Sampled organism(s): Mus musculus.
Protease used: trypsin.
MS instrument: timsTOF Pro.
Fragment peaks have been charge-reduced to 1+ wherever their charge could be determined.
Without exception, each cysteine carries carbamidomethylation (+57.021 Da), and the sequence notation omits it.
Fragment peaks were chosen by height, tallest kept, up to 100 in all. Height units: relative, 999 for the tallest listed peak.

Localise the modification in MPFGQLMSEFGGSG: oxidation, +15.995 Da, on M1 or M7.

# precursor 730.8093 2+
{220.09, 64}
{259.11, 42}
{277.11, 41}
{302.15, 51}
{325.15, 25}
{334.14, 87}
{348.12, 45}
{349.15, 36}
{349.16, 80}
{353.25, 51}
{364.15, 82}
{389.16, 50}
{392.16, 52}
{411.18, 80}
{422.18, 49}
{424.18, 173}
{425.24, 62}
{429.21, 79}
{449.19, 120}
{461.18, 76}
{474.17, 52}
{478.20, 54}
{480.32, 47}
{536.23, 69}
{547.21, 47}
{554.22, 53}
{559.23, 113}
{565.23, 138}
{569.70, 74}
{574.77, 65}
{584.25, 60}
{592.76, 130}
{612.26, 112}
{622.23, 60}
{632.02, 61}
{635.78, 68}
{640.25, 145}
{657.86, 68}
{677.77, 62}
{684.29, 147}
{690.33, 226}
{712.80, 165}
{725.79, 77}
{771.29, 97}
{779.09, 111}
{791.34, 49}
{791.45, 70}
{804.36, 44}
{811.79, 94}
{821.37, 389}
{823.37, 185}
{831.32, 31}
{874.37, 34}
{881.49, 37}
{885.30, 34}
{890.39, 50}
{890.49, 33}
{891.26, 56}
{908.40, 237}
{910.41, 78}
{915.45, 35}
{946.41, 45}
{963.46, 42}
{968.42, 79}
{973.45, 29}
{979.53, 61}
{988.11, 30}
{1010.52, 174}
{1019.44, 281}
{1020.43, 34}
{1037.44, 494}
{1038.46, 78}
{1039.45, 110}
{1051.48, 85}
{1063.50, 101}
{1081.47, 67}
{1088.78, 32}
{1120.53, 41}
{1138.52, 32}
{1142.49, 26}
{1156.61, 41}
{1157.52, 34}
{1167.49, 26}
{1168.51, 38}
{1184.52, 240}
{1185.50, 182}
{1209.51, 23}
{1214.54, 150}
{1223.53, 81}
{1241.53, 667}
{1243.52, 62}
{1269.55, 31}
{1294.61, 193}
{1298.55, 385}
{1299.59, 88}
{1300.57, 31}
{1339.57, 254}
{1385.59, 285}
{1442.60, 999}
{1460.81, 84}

M1 accounts for b4 at 449.19, b6 at 690.33 and y8 at 771.29, which M7 cannot do. The modification lies on M1, hence M(+15.99)PFGQLMSEFGGSG.

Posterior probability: 0.98
Ions assigned: y3 at 220.09 | y4 at 277.11 | y5 at 424.18 | y7 at 640.25 | y8 at 771.29 | b3 at 392.16 | b4 at 449.19 | b6 at 690.33 | b7 at 821.37 | b8 at 908.40 | b9 at 1037.44 | b10 at 1184.52 | b11 at 1241.53 | b12 at 1298.55 | b13 at 1385.59 | y4-H2O at 259.11 | b5-H2O at 559.23 | b8-H2O at 890.39 | b9-CH4SO at 973.45 | b9-H2O at 1019.44 | b9-NH3 at 1020.43 | b10-NH3 at 1167.49 | b11-H2O at 1223.53 | internal PFG at 302.15 | internal EFG at 334.14 | internal MSE at 348.12 | internal SEF at 364.15